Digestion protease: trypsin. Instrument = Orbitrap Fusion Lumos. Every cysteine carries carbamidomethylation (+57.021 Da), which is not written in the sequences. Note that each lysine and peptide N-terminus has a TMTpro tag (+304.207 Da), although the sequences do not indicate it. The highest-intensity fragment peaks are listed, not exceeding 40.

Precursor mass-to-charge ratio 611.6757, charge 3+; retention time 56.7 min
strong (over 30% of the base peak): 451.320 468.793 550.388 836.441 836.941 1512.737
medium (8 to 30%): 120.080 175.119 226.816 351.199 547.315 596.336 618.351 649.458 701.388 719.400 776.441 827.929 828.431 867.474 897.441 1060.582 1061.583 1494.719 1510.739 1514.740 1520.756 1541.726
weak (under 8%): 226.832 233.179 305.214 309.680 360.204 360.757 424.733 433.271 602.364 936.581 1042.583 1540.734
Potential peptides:
1) GAYWDSEIKR (0.99)
PTMs: only the fixed ones | Elemental formula: C71[13C]14H131N17[15N]4O23 | Calculated mass: 1832.0078 Da | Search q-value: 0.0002 | Precursor neutral mass: 1832.005 Da
Fragment assignments: 175.119 -> y1 +R, 360.757 -> y3++ +IK, 936.581 -> y5 +SE, 468.793 -> y5++, 433.271 -> b2 +GA, 596.336 -> b3 +Y, 897.441 -> b5 +WD, 305.214 -> intact tag